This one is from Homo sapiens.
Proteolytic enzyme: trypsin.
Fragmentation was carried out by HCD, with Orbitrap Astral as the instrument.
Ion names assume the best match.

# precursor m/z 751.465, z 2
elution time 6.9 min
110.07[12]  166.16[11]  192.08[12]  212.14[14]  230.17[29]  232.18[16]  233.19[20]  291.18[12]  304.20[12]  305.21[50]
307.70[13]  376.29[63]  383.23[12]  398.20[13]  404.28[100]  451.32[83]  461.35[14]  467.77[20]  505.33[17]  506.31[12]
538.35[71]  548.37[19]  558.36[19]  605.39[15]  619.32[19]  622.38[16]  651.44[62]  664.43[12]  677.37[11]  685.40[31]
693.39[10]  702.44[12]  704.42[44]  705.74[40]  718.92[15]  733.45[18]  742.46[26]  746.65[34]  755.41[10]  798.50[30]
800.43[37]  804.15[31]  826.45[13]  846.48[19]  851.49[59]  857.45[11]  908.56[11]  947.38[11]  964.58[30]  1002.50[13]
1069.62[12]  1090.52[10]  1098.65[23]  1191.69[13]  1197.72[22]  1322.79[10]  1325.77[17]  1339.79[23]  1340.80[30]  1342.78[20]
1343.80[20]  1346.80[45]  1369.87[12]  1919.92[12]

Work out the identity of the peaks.
y(1) +K(tmtpro) 451.32, y(2) +S 538.35, y(3) +I 651.44, y(4) +F 798.50, y(7) +TAQ 1098.65, b(1) +(tmtpro)-V 404.28, b(2) +T 505.33, b(4) +AQ 704.42, b(5) +F 851.49, b(6) +I 964.58, y(5)-18 908.56, b(3)-18 558.36, a(1) 376.29, a(3) 548.37, precursor-18^2 742.46, cleaved tag 305.21

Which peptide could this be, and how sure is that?
(tmtpro)-VTAQFISK(tmtpro), confident, 99%

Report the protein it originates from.
Sorting nexin-15 (SNX15, Q9NRS6), residues 30 to 37.